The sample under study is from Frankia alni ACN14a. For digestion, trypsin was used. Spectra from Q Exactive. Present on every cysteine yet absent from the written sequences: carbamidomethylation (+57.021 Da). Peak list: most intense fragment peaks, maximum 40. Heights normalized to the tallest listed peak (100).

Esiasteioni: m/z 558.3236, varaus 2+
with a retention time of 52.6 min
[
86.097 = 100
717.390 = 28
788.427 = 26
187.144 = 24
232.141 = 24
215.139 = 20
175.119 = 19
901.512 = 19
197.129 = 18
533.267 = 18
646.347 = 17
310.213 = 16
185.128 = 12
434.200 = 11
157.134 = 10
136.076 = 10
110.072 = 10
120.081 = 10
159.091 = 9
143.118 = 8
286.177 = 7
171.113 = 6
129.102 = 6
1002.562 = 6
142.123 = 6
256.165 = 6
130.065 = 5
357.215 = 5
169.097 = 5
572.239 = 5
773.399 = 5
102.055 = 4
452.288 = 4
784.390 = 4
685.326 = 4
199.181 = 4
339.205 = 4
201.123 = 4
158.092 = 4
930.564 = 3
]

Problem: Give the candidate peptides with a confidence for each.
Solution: ITLAALVSDGR (very strong)

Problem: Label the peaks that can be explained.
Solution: imm(L/I) 86.097, y7 717.390, y8 788.427, a2 187.144, y2 232.141, b2 215.139, y1 175.119, y9 901.512, b2-H2O 197.129, y5 533.267, y6 646.347, b3-H2O 310.213, internal LA 185.128, y4 434.200, internal LA-CO 157.134, internal TLA 286.177, y10 1002.562, internal LAA 256.165, internal TLAA 357.215, b5-H2O 452.288, y1-NH3 158.092

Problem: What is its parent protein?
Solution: Ribonuclease Y (rny, Q0RDW7), residues 473 to 483.